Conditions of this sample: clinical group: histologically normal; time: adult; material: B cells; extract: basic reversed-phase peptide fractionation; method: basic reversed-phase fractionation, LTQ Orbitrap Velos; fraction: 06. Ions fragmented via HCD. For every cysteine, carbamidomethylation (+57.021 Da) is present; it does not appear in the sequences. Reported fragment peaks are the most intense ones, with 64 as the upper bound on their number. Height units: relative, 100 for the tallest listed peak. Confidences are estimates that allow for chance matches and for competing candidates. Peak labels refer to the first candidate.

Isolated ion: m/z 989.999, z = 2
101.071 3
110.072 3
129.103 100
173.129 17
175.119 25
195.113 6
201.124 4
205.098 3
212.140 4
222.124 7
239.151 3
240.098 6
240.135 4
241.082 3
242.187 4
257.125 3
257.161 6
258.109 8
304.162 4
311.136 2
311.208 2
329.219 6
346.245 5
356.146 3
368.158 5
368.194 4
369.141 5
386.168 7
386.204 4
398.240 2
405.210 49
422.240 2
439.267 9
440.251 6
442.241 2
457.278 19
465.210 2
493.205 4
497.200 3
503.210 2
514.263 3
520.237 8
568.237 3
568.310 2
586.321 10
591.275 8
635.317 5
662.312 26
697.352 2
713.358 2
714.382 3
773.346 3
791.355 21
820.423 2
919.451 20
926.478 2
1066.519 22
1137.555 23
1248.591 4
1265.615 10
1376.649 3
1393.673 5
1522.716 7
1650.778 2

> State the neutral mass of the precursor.
It is 1977.983 Da, since (m/z − 1.00728) × 2 gives that value.

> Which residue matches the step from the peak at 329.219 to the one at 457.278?
Delta = 128.059; match: glutamine (Q) (residue mass 128.059).

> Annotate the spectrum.
175.119 = y1; 304.162 = y2; 405.210 = y3; 520.237 = y4; 591.275 = y5; 662.312 = y6; 791.355 = y7; 919.451 = y8; 1066.519 = y9; 1137.555 = y10; 1265.615 = y11; 1393.673 = y12; 1522.716 = y13; 1650.778 = y14; 201.124 = b2; 329.219 = b3; 457.278 = b4; 586.321 = b5; 714.382 = b6; 503.210 = y4-NH3; 773.346 = y7-H2O; 1248.591 = y11-NH3; 1376.649 = y12-NH3; 311.208 = b3-H2O; 439.267 = b4-H2O; 440.251 = b4-NH3; 568.310 = b5-H2O; 173.129 = a2; 240.098 = int. QE-H2O; 242.187 = int. LK; 257.125 = int. QQ; 257.161 = int. KQ; 258.109 = int. QE; 368.158 = int. QEQ-H2O; 368.194 = int. KQE-H2O; 386.168 = int. QEQ; 386.204 = int. KQE; 514.263 = int. KQEQ; 101.071 = Imm-Q

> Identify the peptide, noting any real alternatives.
SLKQEQQAFKEAADTER (near certain)

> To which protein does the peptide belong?
Cytoskeleton-associated protein 4 (CKAP4, Q07065), residues 330 to 346.

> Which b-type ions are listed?
b2, b3, b4, b5 and b6.